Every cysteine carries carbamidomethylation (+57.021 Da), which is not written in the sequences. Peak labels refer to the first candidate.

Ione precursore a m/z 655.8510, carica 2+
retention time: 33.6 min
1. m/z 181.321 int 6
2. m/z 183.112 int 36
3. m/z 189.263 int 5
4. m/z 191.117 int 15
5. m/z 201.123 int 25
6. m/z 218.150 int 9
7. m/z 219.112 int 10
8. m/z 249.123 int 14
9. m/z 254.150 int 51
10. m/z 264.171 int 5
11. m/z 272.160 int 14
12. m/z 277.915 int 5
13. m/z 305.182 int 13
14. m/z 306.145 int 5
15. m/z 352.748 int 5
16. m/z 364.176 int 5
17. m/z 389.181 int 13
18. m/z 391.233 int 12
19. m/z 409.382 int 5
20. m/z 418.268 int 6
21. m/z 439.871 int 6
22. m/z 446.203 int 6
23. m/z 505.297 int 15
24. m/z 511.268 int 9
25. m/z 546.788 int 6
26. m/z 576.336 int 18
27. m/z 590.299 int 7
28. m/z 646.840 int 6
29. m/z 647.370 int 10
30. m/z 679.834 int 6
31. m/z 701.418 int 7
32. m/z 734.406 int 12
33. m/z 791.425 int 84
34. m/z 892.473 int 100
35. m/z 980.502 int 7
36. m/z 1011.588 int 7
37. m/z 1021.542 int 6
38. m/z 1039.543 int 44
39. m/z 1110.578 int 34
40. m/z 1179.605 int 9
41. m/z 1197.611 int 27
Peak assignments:
y2	218.15
y3	305.18
y4	418.27
y5	505.30
y6	576.34
y7	647.37
y8	734.41
y9	791.43
y10	892.47
y11	1039.54
y12	1110.58
y13	1197.61
b2	201.12
b3	272.16
y11-H2O 2+	511.27
y12-H2O 2+	546.79
y13-H2O	1179.61
y13-H2O 2+	590.30
b2-H2O	183.11
b3-H2O	254.15
precursor-H2O 2+	646.84
int(AF-CO)	191.12
int(AF)	219.11
int(FT)	249.12
int(SAF)	306.15
Ranking: {"ISAFTGSAASLSAK": 0.99}
Modifications: none
Calculated monoisotopic mass: 1309.6878 Da
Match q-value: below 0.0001
From protein: Senescence domain-containing protein (CTHT_0037910, G0S883)
Protein positions: 328-341
Organism: Chaetomium thermophilum
Residues whose order the peaks leave open: A13-K14

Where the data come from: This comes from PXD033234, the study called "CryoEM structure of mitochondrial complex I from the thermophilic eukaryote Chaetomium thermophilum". Taxonomy: Thermochaetoides thermophila. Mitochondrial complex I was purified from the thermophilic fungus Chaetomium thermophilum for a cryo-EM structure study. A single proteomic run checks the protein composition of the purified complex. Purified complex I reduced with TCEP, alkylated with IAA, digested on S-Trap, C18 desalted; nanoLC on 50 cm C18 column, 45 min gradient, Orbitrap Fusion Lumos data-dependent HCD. Experimental condition: material: purified mitochondrial complex I. The peptides result from digestion with trypsin. Note that the data were acquired on Orbitrap Fusion Lumos with HCD fragmentation.